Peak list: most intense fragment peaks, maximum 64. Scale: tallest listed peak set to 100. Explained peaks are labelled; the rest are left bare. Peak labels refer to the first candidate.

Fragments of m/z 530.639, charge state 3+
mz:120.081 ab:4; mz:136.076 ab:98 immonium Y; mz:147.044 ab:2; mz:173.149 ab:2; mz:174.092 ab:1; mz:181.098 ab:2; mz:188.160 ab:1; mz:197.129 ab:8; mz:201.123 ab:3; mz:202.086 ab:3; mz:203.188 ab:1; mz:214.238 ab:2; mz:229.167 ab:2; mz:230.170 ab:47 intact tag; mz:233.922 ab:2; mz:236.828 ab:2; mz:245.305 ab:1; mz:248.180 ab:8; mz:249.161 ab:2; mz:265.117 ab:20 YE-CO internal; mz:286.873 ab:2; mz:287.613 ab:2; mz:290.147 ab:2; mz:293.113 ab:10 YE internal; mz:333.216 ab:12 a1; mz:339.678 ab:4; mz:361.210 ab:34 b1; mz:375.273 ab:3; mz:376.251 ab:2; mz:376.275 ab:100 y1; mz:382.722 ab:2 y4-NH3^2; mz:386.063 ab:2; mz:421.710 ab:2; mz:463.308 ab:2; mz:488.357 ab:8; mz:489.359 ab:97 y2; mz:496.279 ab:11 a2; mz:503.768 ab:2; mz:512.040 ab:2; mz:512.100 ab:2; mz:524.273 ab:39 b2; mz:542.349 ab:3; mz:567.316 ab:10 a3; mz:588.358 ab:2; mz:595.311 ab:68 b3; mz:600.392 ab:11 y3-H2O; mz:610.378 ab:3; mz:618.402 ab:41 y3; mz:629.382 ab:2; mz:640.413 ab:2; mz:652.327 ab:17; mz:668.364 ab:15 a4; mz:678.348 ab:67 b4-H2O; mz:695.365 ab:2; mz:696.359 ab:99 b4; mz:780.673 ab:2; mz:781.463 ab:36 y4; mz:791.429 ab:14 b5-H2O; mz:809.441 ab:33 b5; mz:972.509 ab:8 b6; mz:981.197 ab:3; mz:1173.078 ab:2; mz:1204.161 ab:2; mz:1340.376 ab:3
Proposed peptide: (tmt)-MYATIYELK(tmt)
How sure: almost certain
Theoretical neutral mass: 1588.8940 Da; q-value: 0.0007; Taxon: Homo sapiens; Measured neutral mass: 1588.895 Da; Stretches of unproven order: none

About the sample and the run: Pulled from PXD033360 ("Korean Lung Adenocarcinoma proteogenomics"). Sample origin: Homo sapiens. Experimental condition: material: lung tissue; clinical group: never-smoker lung adenocarcinoma without EGFR or ALK alteration; extract: tryptic peptides, high-pH reversed-phase fraction, global proteome; fraction: 12. For digestion, trypsin was used. The spectra come from Q Exactive, and fragmentation was by HCD.